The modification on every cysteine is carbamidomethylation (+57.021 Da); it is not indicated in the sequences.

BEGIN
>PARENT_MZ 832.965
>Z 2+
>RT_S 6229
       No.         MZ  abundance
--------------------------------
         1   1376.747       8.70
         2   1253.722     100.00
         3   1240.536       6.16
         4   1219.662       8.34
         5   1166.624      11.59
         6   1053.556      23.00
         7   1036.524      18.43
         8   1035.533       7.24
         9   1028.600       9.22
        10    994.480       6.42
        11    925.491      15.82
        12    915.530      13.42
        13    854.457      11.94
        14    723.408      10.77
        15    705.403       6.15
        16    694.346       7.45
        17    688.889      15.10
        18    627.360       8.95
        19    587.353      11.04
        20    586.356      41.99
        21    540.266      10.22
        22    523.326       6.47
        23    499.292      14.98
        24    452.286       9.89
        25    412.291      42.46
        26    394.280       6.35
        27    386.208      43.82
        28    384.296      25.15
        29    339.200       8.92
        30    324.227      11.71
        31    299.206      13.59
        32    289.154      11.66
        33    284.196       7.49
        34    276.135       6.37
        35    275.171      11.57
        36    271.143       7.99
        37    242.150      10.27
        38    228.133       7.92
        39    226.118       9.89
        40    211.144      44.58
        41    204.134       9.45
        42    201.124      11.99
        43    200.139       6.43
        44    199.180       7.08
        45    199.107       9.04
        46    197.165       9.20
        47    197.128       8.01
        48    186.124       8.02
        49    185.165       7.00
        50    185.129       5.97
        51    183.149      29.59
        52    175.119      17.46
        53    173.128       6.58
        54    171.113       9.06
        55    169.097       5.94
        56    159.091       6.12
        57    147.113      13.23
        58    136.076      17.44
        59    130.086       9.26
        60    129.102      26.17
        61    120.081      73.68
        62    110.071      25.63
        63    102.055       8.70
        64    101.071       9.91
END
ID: [Formyl]-LFPLIQAMHPTLAGK
Est. probability: 90%
Monoisotopic mass: 1663.9120 Da
Explained intensity: 47%
Bonds covered: 11 of 14
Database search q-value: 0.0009
Neutral mass: 1663.915 Da
Stretches of unproven order: L1-F2, P10-L12
Fragment assignments: immonium Q 101.07, immonium H 110.07, immonium F 120.08, y1-H2O+ 129.10, y1-NH3+ 130.09, y1+ 147.11, y2-H2O+ 186.12, y2+ 204.13, LAG internal 242.15, b2-H2O+ 271.14, y3+ 275.17, b2+ 289.15, PLI internal 324.23, b3+ 386.21, PLIQ internal 452.29, b4+ 499.29, PLIQA internal 523.33, y6+ 586.36, y13++ 688.89, y7-H2O+ 705.40, y7+ 723.41, y8+ 854.46, y9+ 925.49, y10-H2O+ 1035.53, y10-NH3+ 1036.52, y10+ 1053.56, y11+ 1166.62

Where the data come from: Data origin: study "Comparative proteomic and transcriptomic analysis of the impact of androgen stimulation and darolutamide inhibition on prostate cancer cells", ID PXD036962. Sample from Homo sapiens. Sample details: strain: VCaP; material: prostate cancer cell line. The digestion used trypsin. The spectra come from Q Exactive Plus, and fragmentation was by HCD.